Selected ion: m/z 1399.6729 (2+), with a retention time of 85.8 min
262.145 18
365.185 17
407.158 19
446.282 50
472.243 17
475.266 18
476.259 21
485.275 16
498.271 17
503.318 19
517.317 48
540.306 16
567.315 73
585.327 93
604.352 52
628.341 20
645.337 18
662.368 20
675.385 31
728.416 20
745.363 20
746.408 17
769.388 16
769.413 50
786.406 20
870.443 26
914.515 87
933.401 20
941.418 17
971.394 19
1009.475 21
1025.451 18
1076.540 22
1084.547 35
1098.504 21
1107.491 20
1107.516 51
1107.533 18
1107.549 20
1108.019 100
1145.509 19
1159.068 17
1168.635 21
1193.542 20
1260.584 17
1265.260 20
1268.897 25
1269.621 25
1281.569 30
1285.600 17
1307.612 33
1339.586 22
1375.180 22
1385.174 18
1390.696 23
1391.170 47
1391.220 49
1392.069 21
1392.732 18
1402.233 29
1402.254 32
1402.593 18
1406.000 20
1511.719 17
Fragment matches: 446.282 = y3 | 517.317 = y4 | 567.315 = b6-H2O | 585.327 = b6 | 604.352 = y5 | 675.385 = y6 | 728.416 = y7-H2O | 746.408 = y7 | 769.413 = b8 | 914.515 = y9 | 1076.540 = b11-H2O | 1098.504 = y20-H2O++ | 1107.516 = y20++ | 1108.019 = y20++ iso1 | 1193.542 = y22++ | 1307.612 = y24++ | 1390.696 = p-H2O++ | 1391.170 = p-NH3++
Leading candidate: LALDATPSPNNEQMWDTPAAASAWLK, 0.90
Monoisotopic mass: 2797.3381 Da; Intensity explained: 47%; Bond coverage: 10 of 25; Observed mass: 2797.331 Da; Order not shown by the fragments: L1-A2, L3-D4, A5-T6, P7-S8, P9-T17, P18-A19, W24-K26

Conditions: The sample analysed here came from Adineta vaga. Sample conditions: material: whole animal soluble protein extract. Enzymatic digestion was performed using trypsin. Data were collected on timsTOF Pro.